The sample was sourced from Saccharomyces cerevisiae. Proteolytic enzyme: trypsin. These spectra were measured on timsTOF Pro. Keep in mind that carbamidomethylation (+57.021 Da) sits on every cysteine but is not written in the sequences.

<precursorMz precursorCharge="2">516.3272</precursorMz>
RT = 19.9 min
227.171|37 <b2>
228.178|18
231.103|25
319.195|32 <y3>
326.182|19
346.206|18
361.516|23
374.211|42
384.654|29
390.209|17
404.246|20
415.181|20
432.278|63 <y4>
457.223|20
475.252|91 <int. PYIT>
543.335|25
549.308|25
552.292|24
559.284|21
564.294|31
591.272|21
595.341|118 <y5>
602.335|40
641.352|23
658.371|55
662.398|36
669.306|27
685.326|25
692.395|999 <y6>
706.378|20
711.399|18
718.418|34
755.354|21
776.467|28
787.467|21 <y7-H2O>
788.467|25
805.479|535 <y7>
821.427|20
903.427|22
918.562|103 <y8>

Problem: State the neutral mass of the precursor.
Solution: Neutral mass: 1030.640 Da; formula: (m/z − 1.00728) × 2.

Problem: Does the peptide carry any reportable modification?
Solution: No, there is none to report.

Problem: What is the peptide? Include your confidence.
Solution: IILPYITAK
Conf.: almost certain, 99%